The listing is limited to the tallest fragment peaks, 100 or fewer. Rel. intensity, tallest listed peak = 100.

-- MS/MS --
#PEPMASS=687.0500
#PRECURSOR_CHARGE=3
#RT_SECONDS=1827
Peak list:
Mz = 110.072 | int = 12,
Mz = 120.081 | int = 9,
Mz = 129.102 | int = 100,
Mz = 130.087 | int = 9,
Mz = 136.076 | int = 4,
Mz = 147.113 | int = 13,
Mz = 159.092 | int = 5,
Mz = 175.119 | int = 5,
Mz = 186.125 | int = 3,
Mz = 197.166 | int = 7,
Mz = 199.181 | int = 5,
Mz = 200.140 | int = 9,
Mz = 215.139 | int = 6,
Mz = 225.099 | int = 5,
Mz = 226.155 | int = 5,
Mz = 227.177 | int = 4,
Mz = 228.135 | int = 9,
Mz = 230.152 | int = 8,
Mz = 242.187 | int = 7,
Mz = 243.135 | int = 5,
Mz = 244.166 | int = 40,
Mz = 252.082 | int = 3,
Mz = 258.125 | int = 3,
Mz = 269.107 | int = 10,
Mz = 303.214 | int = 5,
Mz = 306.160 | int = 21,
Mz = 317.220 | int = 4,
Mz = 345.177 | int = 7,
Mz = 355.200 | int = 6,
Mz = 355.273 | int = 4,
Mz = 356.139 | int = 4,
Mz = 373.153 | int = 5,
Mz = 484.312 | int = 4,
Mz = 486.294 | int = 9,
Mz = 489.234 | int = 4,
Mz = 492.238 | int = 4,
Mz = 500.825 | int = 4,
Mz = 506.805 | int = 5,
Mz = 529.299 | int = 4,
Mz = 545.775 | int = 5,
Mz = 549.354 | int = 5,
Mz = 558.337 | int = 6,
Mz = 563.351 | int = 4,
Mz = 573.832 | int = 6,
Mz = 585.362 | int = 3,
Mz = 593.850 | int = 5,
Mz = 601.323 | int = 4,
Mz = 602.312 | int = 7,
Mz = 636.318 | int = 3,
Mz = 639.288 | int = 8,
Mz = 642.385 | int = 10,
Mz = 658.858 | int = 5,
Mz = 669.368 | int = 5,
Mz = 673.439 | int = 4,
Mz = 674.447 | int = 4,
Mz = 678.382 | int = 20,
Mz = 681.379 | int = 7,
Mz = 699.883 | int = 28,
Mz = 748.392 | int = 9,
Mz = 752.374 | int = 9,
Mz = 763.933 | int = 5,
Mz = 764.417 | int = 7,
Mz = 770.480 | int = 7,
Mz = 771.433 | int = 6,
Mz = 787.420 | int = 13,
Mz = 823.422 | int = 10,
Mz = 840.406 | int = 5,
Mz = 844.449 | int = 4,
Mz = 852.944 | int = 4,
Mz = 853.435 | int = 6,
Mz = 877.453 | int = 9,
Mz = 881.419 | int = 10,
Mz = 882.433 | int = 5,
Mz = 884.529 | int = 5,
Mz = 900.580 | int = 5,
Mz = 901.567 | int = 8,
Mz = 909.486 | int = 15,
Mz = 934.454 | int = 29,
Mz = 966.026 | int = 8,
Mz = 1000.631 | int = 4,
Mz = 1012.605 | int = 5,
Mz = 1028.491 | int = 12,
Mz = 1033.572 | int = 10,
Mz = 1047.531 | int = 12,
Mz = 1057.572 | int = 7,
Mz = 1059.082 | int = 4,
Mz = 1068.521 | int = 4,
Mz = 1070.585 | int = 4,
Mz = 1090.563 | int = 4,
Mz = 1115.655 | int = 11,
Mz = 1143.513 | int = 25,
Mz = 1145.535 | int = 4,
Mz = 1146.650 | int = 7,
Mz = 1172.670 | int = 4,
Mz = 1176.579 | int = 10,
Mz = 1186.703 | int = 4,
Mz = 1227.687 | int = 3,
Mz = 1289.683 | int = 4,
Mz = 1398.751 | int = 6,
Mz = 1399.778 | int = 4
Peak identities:
m/z 147.113: y1 +K
m/z 244.166: y2 +P
m/z 486.294: y4 +IE
m/z 601.323: y5 +D
m/z 748.392: y6 +F
m/z 934.454: y8 +GE
m/z 1047.531: y9 +I
m/z 1176.579: y10 +E
m/z 1289.683: y11 +I
m/z 852.944: y15++
m/z 909.486: y16++ +L
m/z 966.026: y17++ +L
m/z 242.187: b2 +KL
m/z 355.273: b3 +L
m/z 484.312: b4 +E
m/z 585.362: b5 +T
m/z 642.385: b6 +G
m/z 770.480: b7 +K
m/z 1012.605: b9 +IE
m/z 506.805: b9++
m/z 563.351: b10++ +I
m/z 787.420: b14++
m/z 129.102: y1-H2O
m/z 130.087: y1-NH3
m/z 226.155: y2-H2O
m/z 355.200: y3-H2O
m/z 681.379: parent-NH3+++
m/z 120.081: immonium F
Proposed peptide: KLLETGKIEIGEFDIEPK
Est. probability: 99%
Modifications: none; Molecular formula: C94H155N21O30; Calculated mass: 2058.1249 Da; Backbone bonds with an ion: 15 of 17; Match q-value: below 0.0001; Protein match: Rhodopsin-like GPCR superfamily:Beta-lactamase-like (MMP0431, Q6M041); Residues: 344-361; Stretches of unproven order: G11-E12, I15-E16
Likely also present: TKDFEIFADMR [z=2] - y1 175.119, b2 230.152, y2 306.160, b3 345.177, y6 752.374, y7 881.419, y8 1028.491, y9 1143.513

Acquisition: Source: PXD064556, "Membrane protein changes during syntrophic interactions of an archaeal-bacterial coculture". Species listed for the study: Nitratidesulfovibrio vulgaris str. Hildenborough and Methanococcus maripaludis S2. Sample details: treatment: monoculture; material: whole cells; medium: CCMA medium, anaerobic, 37 °C; time: stationary phase. The protein sample was treated with trypsin for digestion. Which instrument and fragmentation? Orbitrap Exploris 480 and HCD.